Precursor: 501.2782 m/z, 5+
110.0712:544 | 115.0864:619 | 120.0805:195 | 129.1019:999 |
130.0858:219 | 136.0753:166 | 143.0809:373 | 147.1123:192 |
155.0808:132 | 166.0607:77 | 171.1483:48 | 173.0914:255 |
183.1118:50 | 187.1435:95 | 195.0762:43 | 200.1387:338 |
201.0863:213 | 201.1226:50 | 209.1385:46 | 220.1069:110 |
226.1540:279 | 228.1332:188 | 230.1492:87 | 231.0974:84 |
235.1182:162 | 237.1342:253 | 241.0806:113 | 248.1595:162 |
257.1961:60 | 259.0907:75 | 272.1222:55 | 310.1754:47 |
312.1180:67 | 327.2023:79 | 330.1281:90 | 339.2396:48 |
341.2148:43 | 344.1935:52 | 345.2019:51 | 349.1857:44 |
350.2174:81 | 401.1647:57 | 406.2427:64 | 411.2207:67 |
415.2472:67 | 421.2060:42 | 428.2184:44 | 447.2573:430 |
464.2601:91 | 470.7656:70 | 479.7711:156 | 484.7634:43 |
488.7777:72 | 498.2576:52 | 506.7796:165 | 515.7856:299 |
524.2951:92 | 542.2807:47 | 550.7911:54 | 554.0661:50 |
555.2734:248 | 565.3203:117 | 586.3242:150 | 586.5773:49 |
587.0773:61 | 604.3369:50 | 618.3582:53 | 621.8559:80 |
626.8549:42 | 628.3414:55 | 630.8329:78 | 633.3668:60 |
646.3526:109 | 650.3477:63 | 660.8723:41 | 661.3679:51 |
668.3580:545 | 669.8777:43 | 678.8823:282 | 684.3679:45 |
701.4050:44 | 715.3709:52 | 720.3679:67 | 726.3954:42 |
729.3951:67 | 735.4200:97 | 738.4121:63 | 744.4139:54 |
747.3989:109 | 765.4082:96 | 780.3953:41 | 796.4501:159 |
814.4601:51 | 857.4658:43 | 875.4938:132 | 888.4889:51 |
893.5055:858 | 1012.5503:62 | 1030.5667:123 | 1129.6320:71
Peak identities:
m/z 147.1123: y1
m/z 248.1595: y2
m/z 411.2207: y3
m/z 498.2576: y4
m/z 555.2734: y5
m/z 668.3580: y6
m/z 796.4501: y7
m/z 893.5055: y8
m/z 447.2573: y8++
m/z 1030.5667: y9
m/z 515.7856: y9++
m/z 344.1935: y9+++
m/z 1129.6320: y10
m/z 565.3203: y10++
m/z 621.8559: y11++
m/z 678.8823: y12++
m/z 735.4200: y13++
m/z 524.2951: y14+++
m/z 814.4601: y15++
m/z 701.4050: y19+++
m/z 744.4139: y20+++
m/z 143.0809: b2
m/z 272.1222: b3
m/z 401.1647: b4
m/z 630.8329: b12++
m/z 129.1019: y1-H2O
m/z 130.0858: y1-NH3
m/z 230.1492: y2-H2O
m/z 650.3477: y6-H2O
m/z 875.4938: y8-H2O
m/z 1012.5503: y9-H2O
m/z 506.7796: y9-H2O++
m/z 669.8777: y12-H2O++
m/z 115.0864: a2
m/z 173.0914: internal-AE-CO
m/z 200.1387: internal-AK
m/z 201.0863: internal-AE
m/z 209.1385: internal-VH-CO
m/z 226.1540: internal-PK
m/z 228.1332: internal-IN
m/z 231.0974: internal-EE-CO
m/z 235.1182: internal-HP
m/z 237.1342: internal-VH
m/z 241.0806: internal-EE-H2O
m/z 257.1961: internal-KK
m/z 259.0907: internal-EE
m/z 312.1180: internal-AEE-H2O
m/z 327.2023: internal-NIV
m/z 330.1281: internal-AEE
m/z 339.2396: internal-PKL
m/z 341.2148: internal-INI
m/z 350.2174: internal-IVH
m/z 421.2060: internal-LGSY
m/z 464.2601: internal-NIVH
m/z 646.3526: internal-PKLGSY
m/z 110.0712: imm. H
m/z 120.0805: imm. F
m/z 136.0753: imm. Y
Top hit: AAEEAKKFGTINIVHPKLGSYTK (prob. 99%)
Theoretical neutral mass: 2501.3642 Da
Mass error: -3.8 ppm
Share of listed intensity explained: 80%
Protein's organism: Homo sapiens
Observed mass: 2501.355 Da
Order not shown by the fragments: A5-F8

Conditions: The sample was obtained from Homo sapiens. Proteins were digested with trypsin. Fragmentation by HCD.